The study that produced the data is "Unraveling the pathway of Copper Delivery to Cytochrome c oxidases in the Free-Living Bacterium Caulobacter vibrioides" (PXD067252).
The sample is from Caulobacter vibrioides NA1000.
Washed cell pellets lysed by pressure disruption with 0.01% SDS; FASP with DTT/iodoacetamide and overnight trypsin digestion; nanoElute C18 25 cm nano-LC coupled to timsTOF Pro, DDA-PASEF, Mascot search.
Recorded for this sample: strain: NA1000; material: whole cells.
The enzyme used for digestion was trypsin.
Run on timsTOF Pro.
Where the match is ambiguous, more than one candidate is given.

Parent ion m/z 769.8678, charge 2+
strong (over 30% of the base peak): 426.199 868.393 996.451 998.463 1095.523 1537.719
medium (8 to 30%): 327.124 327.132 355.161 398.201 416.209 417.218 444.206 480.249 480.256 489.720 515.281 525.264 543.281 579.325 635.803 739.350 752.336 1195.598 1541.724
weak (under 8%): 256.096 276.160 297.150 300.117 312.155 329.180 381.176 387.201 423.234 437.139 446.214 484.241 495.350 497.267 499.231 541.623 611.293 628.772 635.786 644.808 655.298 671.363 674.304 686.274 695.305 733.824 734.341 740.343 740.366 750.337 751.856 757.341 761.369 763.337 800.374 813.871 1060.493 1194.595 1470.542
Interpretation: AGESVVQEC(cam)VGFTR - confident, 99%
Modifications: carbamidomethylation on C9
Chemical formula: C64H103N19O23S
Matched intensity: 53%
Cleavages seen: 9 of 13
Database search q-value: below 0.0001
Protein: histidine kinase (CCNA_03333, A0A0H3CD01)
Protein positions: 210-223
Measured neutral mass: 1537.721 Da
Marked peaks: 327.132 = b4-H2O, 416.209 = a5, 423.234 = y3, 426.199 = b5-H2O, 444.206 = b5, 480.256 = y4, 489.720 = y8-H2O++, 515.281 = a6, 525.264 = b6-H2O, 543.281 = b6, 579.325 = y5, 734.341 = y13++, 739.350 = y6, 800.374 = b8, 868.393 = y7, 996.451 = y8, 1095.523 = y9, 1194.595 = y10